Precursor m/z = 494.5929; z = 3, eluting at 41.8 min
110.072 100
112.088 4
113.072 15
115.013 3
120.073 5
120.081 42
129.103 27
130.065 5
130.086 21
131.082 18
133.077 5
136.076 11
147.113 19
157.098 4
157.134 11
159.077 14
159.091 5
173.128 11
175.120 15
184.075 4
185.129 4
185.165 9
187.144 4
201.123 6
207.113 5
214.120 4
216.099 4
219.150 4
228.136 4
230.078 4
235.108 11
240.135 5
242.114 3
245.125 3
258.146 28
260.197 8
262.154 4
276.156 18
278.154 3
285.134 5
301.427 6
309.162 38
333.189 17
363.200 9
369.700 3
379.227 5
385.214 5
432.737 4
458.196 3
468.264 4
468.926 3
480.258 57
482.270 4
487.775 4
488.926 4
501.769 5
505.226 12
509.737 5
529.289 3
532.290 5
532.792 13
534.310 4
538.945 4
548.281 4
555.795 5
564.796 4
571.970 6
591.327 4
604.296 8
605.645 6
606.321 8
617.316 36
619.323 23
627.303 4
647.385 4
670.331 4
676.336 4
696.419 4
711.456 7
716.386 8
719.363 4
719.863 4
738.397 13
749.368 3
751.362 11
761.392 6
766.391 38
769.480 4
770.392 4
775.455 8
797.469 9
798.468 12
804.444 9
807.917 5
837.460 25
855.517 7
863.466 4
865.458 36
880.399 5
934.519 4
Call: IRDYAFVHFASR
Confidence: confident
Mods: none
Elemental formula: C69H100N20O17
Theoretical neutral mass: 1480.7575 Da
Intensity explained: 53%
Cleavages seen: 9 of 11
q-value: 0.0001
Measured neutral mass: 1480.757 Da
Order not shown by the fragments: I1-D3
Peak identities:
mz,ion
110.07,immonium H
480.26,y4
120.08,immonium F
766.39,b6
309.16,y5 2+
865.46,b7
617.32,y5
837.46,a7
619.32,b5
131.08,AS-CO internal
333.19,y3
175.12,y1
159.08,AS internal
738.40,a6
136.08,immonium Y
235.11,YA internal
716.39,y6
207.11,YA-CO internal
385.21,b3
501.77,b8 2+
285.13,HF internal
676.34,y11-NH3 2+
863.47,y7
488.93,precursor-NH3 3+
112.09,immonium R-NH3
548.28,b4
591.33,a5
262.15,y2
749.37,b6-NH3
245.13,y2-NH3

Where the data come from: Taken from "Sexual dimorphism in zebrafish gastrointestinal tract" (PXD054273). Taxonomy: Danio rerio. Experimental condition: material: gastrointestinal tract. The peptides result from digestion with trypsin. Fragmentation by HCD; spectra measured on Q Exactive HF.